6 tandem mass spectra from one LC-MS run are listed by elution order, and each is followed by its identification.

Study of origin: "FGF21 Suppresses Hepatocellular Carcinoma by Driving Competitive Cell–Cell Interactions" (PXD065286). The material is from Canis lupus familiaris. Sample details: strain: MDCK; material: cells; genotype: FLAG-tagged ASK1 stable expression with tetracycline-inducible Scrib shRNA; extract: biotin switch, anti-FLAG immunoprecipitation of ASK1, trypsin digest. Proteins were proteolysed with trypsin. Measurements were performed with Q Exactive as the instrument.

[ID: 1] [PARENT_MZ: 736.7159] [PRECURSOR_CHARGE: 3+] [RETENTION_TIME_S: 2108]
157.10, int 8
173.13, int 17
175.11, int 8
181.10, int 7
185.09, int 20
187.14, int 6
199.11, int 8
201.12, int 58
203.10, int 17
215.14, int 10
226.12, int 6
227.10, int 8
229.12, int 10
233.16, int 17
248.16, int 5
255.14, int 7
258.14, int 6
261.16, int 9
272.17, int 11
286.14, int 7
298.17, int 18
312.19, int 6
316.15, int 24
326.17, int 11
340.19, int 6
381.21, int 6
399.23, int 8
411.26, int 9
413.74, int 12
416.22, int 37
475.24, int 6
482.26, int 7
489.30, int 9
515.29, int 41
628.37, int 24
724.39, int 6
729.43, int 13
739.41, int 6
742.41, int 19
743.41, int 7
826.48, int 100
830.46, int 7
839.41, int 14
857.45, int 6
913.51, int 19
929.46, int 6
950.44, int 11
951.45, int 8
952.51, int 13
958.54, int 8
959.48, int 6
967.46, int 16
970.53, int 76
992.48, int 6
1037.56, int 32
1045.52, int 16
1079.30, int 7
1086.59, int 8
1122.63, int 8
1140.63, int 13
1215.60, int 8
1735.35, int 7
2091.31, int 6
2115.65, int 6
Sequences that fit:
#1 TTITTTTSSSSGLGSPTIVGSPR (0.90)
Mass error: -1.0 ppm
Share of listed intensity explained: 55%
Peak identities: 157.10 int. VG; 175.11 a2; 181.10 int. PT-18; 185.09 b2-18; 187.14 int. TI-28; 199.11 int. PT; 203.10 b2; 215.14 int. TI; 255.14 y2-17; 258.14 int. SGL; 272.17 y2; 286.14 int. SPT; 298.17 b3-18; 312.19 int. PTI; 399.23 b4-18; 411.26 int. PTIV; 413.74 y8^2; 416.22 y4; 515.29 y5; 628.37 y6; 729.43 y7; 826.48 y8; 913.51 y9; 952.51 y10-18; 970.53 y10; 1122.63 y12-18; 1140.63 y12

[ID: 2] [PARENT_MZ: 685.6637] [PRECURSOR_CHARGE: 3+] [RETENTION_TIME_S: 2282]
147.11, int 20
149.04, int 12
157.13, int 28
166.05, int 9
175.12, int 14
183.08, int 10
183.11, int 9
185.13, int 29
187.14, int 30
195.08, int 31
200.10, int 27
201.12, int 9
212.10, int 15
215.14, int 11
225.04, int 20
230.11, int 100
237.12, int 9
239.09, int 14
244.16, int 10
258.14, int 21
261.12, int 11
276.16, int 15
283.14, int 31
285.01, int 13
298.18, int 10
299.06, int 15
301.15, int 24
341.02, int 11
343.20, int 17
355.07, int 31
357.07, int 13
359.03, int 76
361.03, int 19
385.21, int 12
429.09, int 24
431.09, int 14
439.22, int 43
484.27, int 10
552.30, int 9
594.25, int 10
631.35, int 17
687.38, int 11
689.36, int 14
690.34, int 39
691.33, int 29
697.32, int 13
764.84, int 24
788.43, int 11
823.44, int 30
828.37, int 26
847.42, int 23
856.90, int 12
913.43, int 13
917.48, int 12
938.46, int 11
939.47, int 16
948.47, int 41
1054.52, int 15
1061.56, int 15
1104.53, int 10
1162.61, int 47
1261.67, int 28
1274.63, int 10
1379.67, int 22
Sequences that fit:
#1 TQIAIC[+45.9877]PNNHEVHIYEK (0.90)
Peak identities: 147.11 y1; 212.10 b2-18; 230.11 b2; 258.14 y2-18; 276.16 y2; 343.20 b3; 439.22 y3; 552.30 y4; 689.36 y5; 690.34 y11^2; 764.84 y12^2; 788.43 y6; 856.90 y14^2; 913.43 y15^2; 917.48 y7; 1054.52 y8; 1379.67 y11

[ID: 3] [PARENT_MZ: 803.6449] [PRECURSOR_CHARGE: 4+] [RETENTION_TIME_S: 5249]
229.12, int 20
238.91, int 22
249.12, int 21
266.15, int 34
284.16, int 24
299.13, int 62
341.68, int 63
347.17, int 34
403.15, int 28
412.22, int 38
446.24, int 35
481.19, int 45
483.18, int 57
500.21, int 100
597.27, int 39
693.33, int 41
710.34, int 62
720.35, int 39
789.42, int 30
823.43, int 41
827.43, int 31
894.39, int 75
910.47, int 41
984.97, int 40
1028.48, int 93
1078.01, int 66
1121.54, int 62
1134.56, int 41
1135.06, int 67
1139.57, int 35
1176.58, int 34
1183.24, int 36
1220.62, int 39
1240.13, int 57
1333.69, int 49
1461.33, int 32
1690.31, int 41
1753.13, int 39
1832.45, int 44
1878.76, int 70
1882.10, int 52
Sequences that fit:
#1 FSPNSSNPIIVSC[+45.9877]GWDKLVKVWNLANC[+45.9877]K (0.90)
Peak identities: 299.13 int. SPN; 412.22 int. SNPI; 481.19 y4; 500.21 int. PNSSN; 597.27 int. PNSSNP; 894.39 y7; 910.47 y15^2; 984.97 y16^2; 1028.48 y17^2; 1078.01 y18^2; 1121.54 y9; 1134.56 y19^2; 1135.06 y19^2 13C; 1139.57 b11-17; 1220.62 y10; 1333.69 y11

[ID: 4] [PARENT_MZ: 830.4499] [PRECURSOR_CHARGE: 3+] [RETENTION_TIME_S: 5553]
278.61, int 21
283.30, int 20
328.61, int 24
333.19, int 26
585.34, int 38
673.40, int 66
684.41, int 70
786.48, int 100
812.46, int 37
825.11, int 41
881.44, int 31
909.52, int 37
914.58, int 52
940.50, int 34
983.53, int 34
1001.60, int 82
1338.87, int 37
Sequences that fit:
#1 SRDLLVQQASQC[+45.9877]LSKLVQIASR (0.90)
Peak identities: 333.19 y3; 585.34 b5; 673.40 y6; 684.41 b6; 786.48 y7; 812.46 b7; 914.58 y8; 1001.60 y9

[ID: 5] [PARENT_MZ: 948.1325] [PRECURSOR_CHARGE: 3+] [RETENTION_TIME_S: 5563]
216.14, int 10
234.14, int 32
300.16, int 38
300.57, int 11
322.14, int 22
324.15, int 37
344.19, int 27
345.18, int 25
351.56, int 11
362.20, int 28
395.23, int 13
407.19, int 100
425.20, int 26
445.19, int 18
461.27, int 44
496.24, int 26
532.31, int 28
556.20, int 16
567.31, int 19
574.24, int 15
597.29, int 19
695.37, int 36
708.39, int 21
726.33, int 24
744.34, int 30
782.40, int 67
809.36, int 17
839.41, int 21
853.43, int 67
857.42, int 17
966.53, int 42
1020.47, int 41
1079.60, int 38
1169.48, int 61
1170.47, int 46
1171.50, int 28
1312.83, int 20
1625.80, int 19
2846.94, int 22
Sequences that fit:
#1 EGILSDEIYC[+45.9877]PPETAVLLASYAVQSK (0.90)
Peak identities: 216.14 y2-18; 234.14 y2; 300.16 b3; 322.14 int. ASY; 324.15 int. PPE; 344.19 y3-18; 345.18 y3-17; 362.20 y3; 395.23 b4-18; 425.20 int. PPET; 445.19 int. LSDE; 461.27 y4; 496.24 int. PPETA; 532.31 y5; 597.29 b6-18; 695.37 y6; 726.33 b7-18; 744.34 b7; 782.40 y7; 839.41 b8-18; 853.43 y8; 857.42 b8; 966.53 y9; 1020.47 b9; 1079.60 y10; 1169.48 b10

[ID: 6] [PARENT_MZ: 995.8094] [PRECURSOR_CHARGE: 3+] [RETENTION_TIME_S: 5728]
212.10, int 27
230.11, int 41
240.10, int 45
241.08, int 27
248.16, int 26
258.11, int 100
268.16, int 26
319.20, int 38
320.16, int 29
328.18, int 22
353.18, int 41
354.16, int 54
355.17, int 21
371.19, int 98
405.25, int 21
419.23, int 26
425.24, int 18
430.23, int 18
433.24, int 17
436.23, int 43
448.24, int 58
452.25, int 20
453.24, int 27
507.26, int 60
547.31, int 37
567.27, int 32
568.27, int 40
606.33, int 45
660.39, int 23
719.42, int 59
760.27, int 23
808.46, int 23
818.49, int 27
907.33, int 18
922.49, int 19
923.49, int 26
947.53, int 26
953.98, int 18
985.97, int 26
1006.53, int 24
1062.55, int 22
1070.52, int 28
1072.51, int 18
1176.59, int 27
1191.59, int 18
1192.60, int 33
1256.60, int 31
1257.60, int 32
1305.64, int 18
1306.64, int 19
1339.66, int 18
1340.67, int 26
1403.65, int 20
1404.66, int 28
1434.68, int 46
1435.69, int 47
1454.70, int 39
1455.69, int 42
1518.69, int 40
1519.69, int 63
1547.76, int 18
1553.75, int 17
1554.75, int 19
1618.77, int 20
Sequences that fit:
#1 ITAFVPNDGC[+45.9877]LNFIEENDEVLVAGFGR (0.90)
Peak identities: 268.16 b3-18; 320.16 int. TAF; 405.25 a4; 419.23 int. TAFV; 433.24 b4; 436.23 y4; 507.26 y5; 606.33 y6; 719.42 y7; 818.49 y8; 947.53 y9; 1062.55 y10; 1176.59 y11; 1305.64 y12; 1306.64 y12 13C; 1434.68 y13; 1435.69 y13 13C; 1547.76 y14